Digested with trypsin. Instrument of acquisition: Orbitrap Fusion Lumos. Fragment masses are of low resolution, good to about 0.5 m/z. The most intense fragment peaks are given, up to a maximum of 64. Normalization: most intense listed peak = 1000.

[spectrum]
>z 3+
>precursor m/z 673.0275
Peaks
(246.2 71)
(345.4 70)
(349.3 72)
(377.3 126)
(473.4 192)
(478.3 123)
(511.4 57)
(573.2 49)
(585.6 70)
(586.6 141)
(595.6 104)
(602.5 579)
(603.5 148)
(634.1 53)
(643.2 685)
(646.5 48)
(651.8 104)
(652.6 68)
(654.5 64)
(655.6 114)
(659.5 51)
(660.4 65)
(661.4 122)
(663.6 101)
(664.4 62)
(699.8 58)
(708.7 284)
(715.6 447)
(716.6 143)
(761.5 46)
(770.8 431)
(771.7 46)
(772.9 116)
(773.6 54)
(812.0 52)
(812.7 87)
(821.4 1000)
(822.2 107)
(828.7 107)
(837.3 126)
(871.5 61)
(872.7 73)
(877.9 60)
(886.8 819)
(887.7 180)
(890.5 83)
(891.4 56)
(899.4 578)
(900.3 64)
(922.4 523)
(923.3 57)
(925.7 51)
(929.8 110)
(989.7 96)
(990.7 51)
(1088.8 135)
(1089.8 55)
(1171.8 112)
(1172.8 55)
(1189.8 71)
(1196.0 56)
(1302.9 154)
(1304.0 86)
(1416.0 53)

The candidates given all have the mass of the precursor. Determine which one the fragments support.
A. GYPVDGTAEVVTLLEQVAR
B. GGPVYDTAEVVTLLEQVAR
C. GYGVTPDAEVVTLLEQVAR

C, sequence GYGVTPDAEVVTLLEQVAR. Series b and y, matched ions: 16 for A, 15 for B and 20 for C.

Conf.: 99%
Matched peaks: 246.2 -> y(2), 345.4 -> y(3), 377.3 -> b(4), 473.4 -> y(4), 478.3 -> b(5), 585.6 -> y(5)-17, 586.6 -> b(12)-18^2+, 595.6 -> b(12)^2+, 602.5 -> y(5), 603.5 -> y(5) isotope, 643.2 -> b(13)-18^2+, 651.8 -> b(13)^2+, 655.6 -> y(12)-18^2+, 708.7 -> b(14)^2+, 715.6 -> y(6), 716.6 -> y(6) isotope, 761.5 -> b(8), 770.8 -> y(14)^2+, 772.9 -> b(15)^2+, 821.4 -> y(15)^2+, 828.7 -> y(7), 837.3 -> b(16)^2+, 886.8 -> b(17)^2+, 890.5 -> b(9), 891.4 -> b(9) isotope, 899.4 -> y(17)^2+, 922.4 -> b(18)^2+, 929.8 -> y(8), 989.7 -> b(10), 990.7 -> b(10) isotope, 1088.8 -> b(11), 1089.8 -> b(11) isotope, 1171.8 -> b(12)-18, 1172.8 -> b(12)-18 isotope, 1189.8 -> b(12), 1302.9 -> b(13), 1304.0 -> b(13) isotope, 1416.0 -> b(14)